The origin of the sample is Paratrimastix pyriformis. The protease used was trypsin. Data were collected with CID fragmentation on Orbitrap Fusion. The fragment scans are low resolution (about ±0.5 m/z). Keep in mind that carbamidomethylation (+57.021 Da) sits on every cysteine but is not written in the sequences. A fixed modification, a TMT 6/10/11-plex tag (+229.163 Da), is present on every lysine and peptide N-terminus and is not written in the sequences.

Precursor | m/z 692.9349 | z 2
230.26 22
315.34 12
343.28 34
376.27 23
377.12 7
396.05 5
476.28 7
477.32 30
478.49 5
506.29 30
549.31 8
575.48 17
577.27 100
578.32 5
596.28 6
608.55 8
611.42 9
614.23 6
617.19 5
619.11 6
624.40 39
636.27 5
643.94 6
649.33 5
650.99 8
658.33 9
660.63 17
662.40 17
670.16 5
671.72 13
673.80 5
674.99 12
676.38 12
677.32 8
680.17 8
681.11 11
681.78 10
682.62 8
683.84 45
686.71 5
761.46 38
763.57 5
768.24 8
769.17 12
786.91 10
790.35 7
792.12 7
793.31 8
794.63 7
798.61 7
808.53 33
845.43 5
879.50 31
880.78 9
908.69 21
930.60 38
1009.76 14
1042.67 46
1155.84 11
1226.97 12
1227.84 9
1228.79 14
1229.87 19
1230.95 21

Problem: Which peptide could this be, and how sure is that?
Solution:
#1 LYAIAFTK	99%

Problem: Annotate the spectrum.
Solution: y1 = 376.27, y2 = 477.32, y3 = 624.40, y5 = 808.53, y6 = 879.50, y7 = 1042.67, b1 = 343.28, b2 = 506.29, b3 = 577.27, b5 = 761.46, b6 = 908.69, a1 = 315.34, a3 = 549.31, a4 = 662.40, prec-H2O^2+ = 683.84, y1 isotope = 377.12, y2 isotope = 478.49, b3 isotope = 578.32

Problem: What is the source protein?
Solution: Small ribosomal subunit protein eS1 (PAPYR_7899, A0ABQ9YMN6), residues 138 to 145.

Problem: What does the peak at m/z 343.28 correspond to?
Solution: The ion at m/z 343.28 is b1, corresponding to the first residue (L), charge 1+.

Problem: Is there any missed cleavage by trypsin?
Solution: None.

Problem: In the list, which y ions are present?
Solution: y1, y2, y3, y5, y6 and y7.